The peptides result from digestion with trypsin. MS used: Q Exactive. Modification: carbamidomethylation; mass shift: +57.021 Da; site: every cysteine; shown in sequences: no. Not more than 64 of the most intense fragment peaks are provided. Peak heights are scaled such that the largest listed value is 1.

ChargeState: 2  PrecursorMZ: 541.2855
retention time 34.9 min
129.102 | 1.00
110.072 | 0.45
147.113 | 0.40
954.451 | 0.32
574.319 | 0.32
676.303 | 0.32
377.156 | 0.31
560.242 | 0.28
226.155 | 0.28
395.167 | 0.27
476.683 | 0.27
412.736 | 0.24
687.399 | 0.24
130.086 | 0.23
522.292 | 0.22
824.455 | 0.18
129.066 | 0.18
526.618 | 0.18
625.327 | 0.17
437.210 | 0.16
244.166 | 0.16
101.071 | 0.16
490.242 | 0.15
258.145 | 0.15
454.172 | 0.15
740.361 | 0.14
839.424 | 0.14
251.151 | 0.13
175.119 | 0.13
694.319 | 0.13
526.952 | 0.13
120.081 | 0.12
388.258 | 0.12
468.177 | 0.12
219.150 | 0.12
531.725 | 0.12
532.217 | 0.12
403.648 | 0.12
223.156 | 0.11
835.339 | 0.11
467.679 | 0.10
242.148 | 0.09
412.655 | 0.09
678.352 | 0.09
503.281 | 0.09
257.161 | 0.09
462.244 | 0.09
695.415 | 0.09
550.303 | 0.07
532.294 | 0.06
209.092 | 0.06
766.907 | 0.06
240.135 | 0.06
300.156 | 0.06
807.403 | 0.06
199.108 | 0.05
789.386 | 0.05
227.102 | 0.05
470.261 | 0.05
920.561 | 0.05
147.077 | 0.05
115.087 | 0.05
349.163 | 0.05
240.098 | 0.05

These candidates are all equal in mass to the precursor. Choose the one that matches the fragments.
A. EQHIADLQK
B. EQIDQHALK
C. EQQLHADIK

Option: A; peptide: EQHIADLQK.

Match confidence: 99%
Identified fragments: 101.071 -> Imm-Q, 110.072 -> Imm-H, 129.102 -> y1-H2O, 130.086 -> y1-NH3, 147.113 -> y1, 240.098 -> b2-H2O, 257.161 -> y2-H2O, 258.145 -> y2-NH3, 300.156 -> int. IAD, 377.156 -> b3-H2O, 388.258 -> y3, 395.167 -> b3, 412.736 -> y7²⁺, 490.242 -> b4-H2O, 503.281 -> y4, 574.319 -> y5, 676.303 -> b6-H2O, 687.399 -> y6, 694.319 -> b6, 789.386 -> b7-H2O, 807.403 -> b7, 824.455 -> y7